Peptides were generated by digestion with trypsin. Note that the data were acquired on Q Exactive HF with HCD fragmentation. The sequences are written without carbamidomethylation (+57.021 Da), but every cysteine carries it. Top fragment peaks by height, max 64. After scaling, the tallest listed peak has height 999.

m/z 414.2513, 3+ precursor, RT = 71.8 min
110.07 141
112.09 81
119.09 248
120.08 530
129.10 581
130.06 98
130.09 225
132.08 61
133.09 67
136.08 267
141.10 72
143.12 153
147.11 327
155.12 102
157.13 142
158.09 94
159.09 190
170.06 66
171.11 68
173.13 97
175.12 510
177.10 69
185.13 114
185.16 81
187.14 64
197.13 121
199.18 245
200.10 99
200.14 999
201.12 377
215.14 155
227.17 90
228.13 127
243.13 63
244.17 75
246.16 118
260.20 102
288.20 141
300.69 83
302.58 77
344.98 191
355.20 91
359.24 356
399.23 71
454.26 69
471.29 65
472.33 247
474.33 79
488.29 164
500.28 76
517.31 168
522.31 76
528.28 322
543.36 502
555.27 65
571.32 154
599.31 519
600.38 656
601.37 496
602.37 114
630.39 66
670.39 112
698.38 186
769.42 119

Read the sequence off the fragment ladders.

The 3+ precursor ion, m/z 414.2513, has neutral mass 1239.732 Da.

y series | from C-terminus | start H2O + H+ (19.018):
y1 175.12: +156.10 = R
y2 246.16: +71.04 = A
y3 359.24: +113.08 = L/I
y4 472.33: +113.09 = L/I
y5 543.36: +71.03 = A
What is left from the last y ion to MH+: 697.38 = residues not identified by this step

b ions: N-terminus first, starting mass one proton (1.007):
b 399.23: +398.22 = residues not identified by this step
b 528.28: +129.05 = E
b 599.31: +71.03 = A
b 698.38: +99.07 = V
b 769.42: +71.04 = A

Sequence with mass gaps: {398.22}EAVALLAR. L is written for L/I.

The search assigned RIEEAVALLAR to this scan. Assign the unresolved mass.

398.22 Da is RIE, whose residues add up to 398.228.
Whole peptide: calculated 1239.730 Da, measured 1239.732.

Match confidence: confident, 99%
Fragment matches: imm(R-NH3) (112.09), y1-NH3 (158.09), y1 (175.12), y2 (246.16), y3 (359.24), b3 (399.23), y4 (472.33), a4 (500.28), b4 (528.28), y5 (543.36), a5 (571.32), b5 (599.31), a6 (670.39), b6 (698.38), b7 (769.42)